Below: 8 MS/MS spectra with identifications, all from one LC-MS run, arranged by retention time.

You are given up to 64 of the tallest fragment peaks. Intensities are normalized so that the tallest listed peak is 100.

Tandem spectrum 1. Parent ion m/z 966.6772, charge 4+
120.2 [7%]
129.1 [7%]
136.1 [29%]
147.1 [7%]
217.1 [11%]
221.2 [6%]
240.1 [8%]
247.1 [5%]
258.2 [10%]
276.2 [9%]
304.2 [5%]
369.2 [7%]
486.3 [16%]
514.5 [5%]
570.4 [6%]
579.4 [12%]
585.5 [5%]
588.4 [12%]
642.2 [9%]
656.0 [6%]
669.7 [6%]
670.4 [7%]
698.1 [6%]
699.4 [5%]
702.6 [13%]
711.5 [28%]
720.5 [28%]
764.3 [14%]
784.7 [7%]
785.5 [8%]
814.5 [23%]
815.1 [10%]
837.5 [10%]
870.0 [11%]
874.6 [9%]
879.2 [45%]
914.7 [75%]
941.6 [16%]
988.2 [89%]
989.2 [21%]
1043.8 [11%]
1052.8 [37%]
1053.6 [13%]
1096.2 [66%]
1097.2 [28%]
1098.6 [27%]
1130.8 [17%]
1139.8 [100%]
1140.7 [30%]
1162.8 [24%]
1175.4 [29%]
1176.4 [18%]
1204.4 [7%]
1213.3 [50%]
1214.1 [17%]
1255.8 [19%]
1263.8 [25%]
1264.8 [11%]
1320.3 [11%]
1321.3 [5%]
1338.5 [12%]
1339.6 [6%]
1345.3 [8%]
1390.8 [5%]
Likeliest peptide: TDSTHSSNESEYTFSSEFAETEDIAPRTEEPIEK 99%
Peak labels: y20++ = 1139.8, y17++ = 988.2, y16++ = 914.7, y19++ = 1096.2, y21++ = 1213.3, y15++ = 879.2, y18++ = 1052.8, b11+ = 1175.4, Y immonium = 136.1, b13++ = 720.5, y9+ = 1098.6, y22++ = 1263.8, y14++ = 814.5, b11+ isotope = 1176.4, y20-H2O++ = 1130.8, y4+ = 486.3, b11++ = 588.4, b12+ = 1338.5, y18-H2O++ = 1043.8, b2+ = 217.1, y2-H2O+ = 258.2, b15++ = 837.5, y11++ = 642.2, y2+ = 276.2, y23++ = 1345.3, y1-H2O+ = 129.1, y1+ = 147.1, F immonium = 120.2, b12+ isotope = 1339.6, b12++ = 669.7, b3+ = 304.2, y10++ = 585.5

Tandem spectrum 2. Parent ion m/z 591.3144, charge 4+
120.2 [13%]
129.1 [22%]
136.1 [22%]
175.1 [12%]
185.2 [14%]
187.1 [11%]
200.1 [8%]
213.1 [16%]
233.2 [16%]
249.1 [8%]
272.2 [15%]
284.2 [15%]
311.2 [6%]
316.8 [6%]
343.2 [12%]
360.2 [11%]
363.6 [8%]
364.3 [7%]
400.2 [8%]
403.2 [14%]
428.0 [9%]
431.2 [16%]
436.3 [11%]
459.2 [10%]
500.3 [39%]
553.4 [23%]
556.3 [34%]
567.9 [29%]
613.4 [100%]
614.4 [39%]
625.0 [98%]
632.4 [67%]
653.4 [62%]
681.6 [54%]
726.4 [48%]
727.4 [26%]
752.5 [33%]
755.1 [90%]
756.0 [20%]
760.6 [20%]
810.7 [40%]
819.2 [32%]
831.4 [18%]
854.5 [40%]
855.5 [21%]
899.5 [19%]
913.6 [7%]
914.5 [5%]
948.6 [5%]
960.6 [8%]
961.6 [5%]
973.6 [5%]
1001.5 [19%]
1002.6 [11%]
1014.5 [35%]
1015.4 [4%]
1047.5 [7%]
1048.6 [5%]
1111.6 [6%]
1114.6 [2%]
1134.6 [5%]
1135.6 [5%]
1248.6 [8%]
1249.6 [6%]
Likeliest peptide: RVEDLLQFINSSEAKPVSSSR 99%
Peak labels: b5+ = 613.4, y12++ = 625.0, y14++ = 755.1, y6+ = 632.4, y13++ = 681.6, b6+ = 726.4, b7+ = 854.5, b4+ = 500.3, b5+ isotope = 614.4, y15++ = 819.2, y11++ = 567.9, b6+ isotope = 727.4, a1+ = 129.1, b7+ isotope = 855.5, y7+ = 760.6, b8+ = 1001.5, y8+ = 831.4, F immonium = 120.2, y1+ = 175.1, b8+ isotope = 1002.6, y4+ = 436.3, b7++ = 428.0, b6++ = 363.6, y9+ = 960.6, y12+ = 1248.6, y10+ = 1047.5, y6++ = 316.8, y12+ isotope = 1249.6, y9+ isotope = 961.6, y10+ isotope = 1048.6, y11+ = 1134.6, a8+ = 973.6, b9+ = 1114.6

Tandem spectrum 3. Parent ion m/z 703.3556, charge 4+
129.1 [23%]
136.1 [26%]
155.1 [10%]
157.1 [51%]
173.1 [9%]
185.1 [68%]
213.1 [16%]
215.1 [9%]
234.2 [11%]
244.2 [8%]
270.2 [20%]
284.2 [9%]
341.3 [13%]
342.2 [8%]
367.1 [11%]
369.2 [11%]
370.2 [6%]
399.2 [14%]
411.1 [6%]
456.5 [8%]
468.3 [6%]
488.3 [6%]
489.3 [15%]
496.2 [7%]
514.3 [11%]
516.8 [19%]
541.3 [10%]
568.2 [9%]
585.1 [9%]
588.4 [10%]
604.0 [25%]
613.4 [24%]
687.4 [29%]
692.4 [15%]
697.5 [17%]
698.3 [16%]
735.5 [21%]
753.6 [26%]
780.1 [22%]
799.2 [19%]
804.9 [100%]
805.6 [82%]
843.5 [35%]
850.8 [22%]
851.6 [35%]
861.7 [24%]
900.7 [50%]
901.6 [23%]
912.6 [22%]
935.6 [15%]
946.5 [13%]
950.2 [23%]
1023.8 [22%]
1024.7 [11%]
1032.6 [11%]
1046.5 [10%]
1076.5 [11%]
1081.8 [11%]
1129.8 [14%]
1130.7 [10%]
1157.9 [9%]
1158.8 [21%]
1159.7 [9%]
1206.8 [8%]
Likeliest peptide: ALVDPGPDFVVCDEGHILKNEASAVSK 99%
Peak labels: y23+++ = 804.9, y8+ = 805.6, b2+ = 185.1, a2+ = 157.1, y17++ = 900.7, y24+++ = 843.5, y21+++ = 753.6, y18++ = 950.2, b9+ = 912.6, y19++ = 1023.8, b4+ = 399.2, y21++ = 1129.8, y2+ = 234.2, y10+ = 1046.5, b3+ = 284.2, y23++ = 1206.8, b5+ = 496.2

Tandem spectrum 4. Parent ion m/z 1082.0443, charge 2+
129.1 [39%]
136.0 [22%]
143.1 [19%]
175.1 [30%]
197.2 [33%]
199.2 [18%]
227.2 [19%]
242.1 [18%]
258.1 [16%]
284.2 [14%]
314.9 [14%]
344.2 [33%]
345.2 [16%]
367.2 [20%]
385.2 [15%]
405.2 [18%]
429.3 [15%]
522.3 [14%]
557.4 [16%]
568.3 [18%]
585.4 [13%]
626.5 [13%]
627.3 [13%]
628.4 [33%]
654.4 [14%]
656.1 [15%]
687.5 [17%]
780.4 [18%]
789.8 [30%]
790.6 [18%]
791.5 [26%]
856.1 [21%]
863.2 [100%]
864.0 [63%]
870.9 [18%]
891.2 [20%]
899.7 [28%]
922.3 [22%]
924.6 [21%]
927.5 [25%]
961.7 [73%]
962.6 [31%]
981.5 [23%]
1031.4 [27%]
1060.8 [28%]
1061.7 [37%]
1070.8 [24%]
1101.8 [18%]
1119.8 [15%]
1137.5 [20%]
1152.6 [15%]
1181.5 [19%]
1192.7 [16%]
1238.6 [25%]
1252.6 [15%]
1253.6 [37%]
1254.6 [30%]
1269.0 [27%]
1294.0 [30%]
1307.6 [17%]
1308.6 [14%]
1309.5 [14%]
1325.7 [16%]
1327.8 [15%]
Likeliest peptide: KLPVFPTQDEEVMMLTER 90%
Peak labels: y14++ = 863.2, y16++ = 961.7, y13++ = 789.8, y1+ = 175.1, y9+ = 1137.5, b5-NH3+ = 568.3, y3+ = 405.2, b2+ = 242.1, y6+ = 780.4, a5+ = 557.4, y10+ = 1252.6, a6+ = 654.4, b5+ = 585.4

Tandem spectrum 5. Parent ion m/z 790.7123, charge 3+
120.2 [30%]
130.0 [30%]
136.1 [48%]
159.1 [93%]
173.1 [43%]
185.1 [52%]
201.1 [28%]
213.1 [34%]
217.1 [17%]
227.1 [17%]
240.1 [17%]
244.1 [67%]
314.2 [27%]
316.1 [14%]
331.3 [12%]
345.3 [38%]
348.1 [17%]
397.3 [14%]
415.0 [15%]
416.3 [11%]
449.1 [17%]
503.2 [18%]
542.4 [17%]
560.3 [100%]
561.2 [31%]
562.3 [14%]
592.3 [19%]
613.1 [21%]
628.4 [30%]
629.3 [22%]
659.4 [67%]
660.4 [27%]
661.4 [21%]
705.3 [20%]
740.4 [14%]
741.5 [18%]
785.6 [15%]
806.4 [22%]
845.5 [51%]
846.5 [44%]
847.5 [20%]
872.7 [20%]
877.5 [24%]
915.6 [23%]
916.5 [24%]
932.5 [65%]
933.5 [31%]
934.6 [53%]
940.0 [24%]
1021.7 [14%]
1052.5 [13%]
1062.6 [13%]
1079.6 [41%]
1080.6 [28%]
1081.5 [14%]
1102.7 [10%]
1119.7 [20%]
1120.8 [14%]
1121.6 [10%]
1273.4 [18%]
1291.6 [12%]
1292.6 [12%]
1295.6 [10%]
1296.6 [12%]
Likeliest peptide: LVTMDTPESTSEFSWVGSATPK 99%
Peak labels: y6+ or b5+ = 560.3, W immonium = 159.1, y7+ = 659.4, y2+ = 244.1, y9+ = 932.5, b17++ = 934.6, a2+ = 185.1, y8+ = 845.5, y3++ = 173.1, y10+ = 1079.6, y3+ = 345.3, b2+ = 213.1, y9+ isotope = 933.5, F immonium = 120.2, y10+ isotope = 1080.6, b3+ = 314.2, y7+ isotope = 660.4, y5+ = 503.2, y2-NH3+ = 227.1, b5-H2O+ or y6-H2O+ = 542.4, b7-H2O+ = 740.4, b12+ isotope = 1292.6, b6++ = 331.3, b12+ = 1291.6, y4+ = 416.3, y12+ = 1295.6

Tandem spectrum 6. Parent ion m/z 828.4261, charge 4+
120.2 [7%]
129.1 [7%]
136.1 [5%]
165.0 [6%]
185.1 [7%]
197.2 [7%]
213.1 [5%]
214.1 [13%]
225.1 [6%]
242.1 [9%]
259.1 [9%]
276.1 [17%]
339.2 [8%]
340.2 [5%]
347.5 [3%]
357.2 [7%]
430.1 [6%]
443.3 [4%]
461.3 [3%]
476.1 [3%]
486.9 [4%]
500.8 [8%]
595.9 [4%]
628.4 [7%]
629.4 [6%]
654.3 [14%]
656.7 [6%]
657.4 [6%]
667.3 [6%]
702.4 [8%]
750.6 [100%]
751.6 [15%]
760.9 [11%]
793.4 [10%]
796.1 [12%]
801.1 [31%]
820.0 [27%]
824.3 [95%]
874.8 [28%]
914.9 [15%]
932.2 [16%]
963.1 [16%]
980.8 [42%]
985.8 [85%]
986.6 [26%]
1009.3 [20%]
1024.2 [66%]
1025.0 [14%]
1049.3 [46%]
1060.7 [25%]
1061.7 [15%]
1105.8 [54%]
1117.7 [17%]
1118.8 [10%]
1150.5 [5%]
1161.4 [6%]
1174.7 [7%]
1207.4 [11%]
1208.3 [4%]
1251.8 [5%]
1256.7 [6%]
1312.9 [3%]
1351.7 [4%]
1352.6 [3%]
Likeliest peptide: QLDPSRLPGINCGPDFTPSFANLGRPALSNR 90%
Peak labels: y14++ = 750.6, prec-H2O++++ = 824.3, y28+++ = 985.8, y29+++ = 1024.2, y18++ = 980.8, y15++ = 801.1, y16++ = 874.8, y20++ = 1060.7, y19++ = 1009.3, y21++ = 1117.7, y17++ = 932.2, y18+++ = 654.3, a2+ = 214.1, b7-NH3+ = 793.4, b2+ = 242.1, b3-H2O+ = 339.2, b3+ = 357.2, F immonium = 120.2, y6+ = 657.4, b2-NH3+ = 225.1, b13+ = 1351.7, b13+ isotope = 1352.6

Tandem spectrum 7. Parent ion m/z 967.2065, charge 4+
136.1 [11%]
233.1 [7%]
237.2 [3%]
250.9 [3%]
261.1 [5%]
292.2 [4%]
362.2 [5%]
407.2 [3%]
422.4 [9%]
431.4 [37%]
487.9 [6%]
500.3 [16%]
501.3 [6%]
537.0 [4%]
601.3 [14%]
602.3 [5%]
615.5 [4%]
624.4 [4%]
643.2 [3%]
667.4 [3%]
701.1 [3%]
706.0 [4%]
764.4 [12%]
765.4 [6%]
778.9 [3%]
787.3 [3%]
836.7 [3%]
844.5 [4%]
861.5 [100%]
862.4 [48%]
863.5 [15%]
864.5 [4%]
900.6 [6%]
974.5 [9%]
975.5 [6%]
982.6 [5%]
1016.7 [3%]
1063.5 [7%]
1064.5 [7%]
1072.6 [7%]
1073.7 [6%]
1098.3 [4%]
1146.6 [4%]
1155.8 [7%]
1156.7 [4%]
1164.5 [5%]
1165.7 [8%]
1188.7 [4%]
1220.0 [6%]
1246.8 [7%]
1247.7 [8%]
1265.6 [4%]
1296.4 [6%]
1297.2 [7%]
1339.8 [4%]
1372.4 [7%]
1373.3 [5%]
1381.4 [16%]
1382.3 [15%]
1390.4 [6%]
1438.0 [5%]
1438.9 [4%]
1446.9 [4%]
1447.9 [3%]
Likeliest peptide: TDSTGTHSLYTTYQDYEIMFHVSTLLPYTPNNR 99%
Peak labels: y7+ = 861.5, y7+ isotope = 862.4, y7++ = 431.4, b24-H2O++ = 1381.4, y4+ = 500.3, y5+ = 601.3, y6+ = 764.4, Y immonium = 136.1, y7-H2O++ = 422.4, y8+ = 974.5, b12-H2O+ = 1247.7, b21++ = 1246.8, b10+ = 1063.5, y19++ = 1155.8, y4+ isotope = 501.3, b9+ = 900.6, y8+ isotope = 975.5, y6+ isotope = 765.4, b24++ = 1390.4, y8++ = 487.9, y5+ isotope = 602.3, b17++ = 982.6, b11+ = 1164.5, b12+ = 1265.6, y7-NH3+ = 844.5, y18++ = 1098.3, b25++ = 1446.9, b23++ = 1339.8, y10+ = 1188.7, y17++ = 1016.7, b8+ = 787.3, b14++ = 778.9, y4++ = 250.9

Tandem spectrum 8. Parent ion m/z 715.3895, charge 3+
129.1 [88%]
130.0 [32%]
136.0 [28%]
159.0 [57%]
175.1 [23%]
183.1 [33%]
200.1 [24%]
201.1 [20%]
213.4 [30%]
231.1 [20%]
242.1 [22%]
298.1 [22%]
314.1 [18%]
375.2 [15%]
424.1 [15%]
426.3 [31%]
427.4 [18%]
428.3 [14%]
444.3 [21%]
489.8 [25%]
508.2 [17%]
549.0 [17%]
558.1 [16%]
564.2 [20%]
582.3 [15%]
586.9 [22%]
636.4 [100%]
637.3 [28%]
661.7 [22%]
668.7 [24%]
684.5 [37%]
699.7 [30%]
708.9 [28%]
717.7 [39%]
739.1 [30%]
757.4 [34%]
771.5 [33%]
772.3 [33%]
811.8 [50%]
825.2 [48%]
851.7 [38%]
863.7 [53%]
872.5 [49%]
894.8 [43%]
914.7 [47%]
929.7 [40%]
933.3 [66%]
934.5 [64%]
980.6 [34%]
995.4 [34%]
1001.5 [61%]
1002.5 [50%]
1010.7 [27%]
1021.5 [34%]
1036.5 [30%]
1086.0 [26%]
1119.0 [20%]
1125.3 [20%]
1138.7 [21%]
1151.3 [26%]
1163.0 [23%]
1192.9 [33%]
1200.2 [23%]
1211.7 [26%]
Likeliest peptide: SPEPAQFPFPLPSLPLPPGR 90%
Peak labels: y6+ = 636.4, y9+ = 933.3, b9+ = 1001.5, y18++ = 980.6, b7+ = 757.4, y4+ = 426.3, y6+ isotope = 637.3, b11+ = 1211.7, y1+ = 175.1, b3+ = 314.1, y7++ = 375.2, a6+ = 582.3

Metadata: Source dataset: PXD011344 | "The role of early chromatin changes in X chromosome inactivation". The sample originates from Mus musculus. Proteolysis was carried out with trypsin. Instrument: Orbitrap Fusion (fragmentation by HCD). Fragments were measured at unit resolution, so match them within 0.5 m/z.